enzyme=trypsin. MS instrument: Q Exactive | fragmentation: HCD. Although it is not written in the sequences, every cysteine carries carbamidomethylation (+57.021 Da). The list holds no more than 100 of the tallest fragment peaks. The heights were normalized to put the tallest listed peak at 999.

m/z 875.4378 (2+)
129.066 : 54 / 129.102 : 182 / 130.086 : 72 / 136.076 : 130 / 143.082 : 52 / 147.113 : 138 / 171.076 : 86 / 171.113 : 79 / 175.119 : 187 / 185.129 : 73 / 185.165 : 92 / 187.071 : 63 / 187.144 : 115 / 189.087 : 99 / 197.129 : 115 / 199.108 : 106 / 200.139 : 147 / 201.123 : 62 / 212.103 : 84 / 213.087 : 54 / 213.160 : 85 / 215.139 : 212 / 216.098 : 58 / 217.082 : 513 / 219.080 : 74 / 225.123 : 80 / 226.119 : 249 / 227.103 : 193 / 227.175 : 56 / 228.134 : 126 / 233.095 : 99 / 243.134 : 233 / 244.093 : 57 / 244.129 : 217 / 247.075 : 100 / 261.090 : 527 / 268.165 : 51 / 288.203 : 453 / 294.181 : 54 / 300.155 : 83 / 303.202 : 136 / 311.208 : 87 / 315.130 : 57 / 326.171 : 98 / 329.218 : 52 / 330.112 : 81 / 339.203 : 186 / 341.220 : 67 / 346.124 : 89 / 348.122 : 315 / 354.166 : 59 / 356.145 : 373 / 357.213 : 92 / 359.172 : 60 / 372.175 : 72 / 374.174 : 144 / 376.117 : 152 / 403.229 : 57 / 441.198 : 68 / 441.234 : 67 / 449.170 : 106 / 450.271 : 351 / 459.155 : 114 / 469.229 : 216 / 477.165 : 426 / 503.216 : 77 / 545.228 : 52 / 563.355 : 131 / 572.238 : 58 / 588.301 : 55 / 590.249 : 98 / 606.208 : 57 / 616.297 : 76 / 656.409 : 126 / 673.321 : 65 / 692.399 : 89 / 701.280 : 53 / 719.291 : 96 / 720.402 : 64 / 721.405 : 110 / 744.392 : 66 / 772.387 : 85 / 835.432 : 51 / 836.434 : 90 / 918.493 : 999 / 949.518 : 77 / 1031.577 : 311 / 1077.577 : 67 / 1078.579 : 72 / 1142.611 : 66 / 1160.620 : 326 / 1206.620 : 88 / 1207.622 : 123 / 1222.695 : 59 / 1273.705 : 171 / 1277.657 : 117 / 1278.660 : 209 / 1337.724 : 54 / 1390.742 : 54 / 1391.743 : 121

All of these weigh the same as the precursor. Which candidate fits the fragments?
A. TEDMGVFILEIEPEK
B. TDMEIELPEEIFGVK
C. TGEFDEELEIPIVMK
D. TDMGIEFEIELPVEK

B: TDMEIELPEEIFGVK. Match counts for b and y ions: 5 for A, 14 for B, 1 for C and 3 for D.

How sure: 99%
What each peak is:
918.49,y8
217.08,b2
477.17,b4
356.15,PEE internal
450.27,y4
1160.62,y10
348.12,b3
1031.58,y9
469.23,ELPE internal
129.10,y1-H2O
1273.71,y11
376.12,DME internal
374.17,MEI internal
147.11,y1
303.20,y3
563.36,y5
459.16,b4-H2O
449.17,a4
189.09,a2
590.25,b5
719.29,b6
692.40,y6
330.11,b3-H2O
503.22,MEIE internal
616.30,PEEIF internal
372.18,EIE internal
130.09,y1-NH3
1142.61,y10-H2O
673.32,PEEIFG internal
354.17,EIE-H2O internal
572.24,b5-H2O
701.28,b6-H2O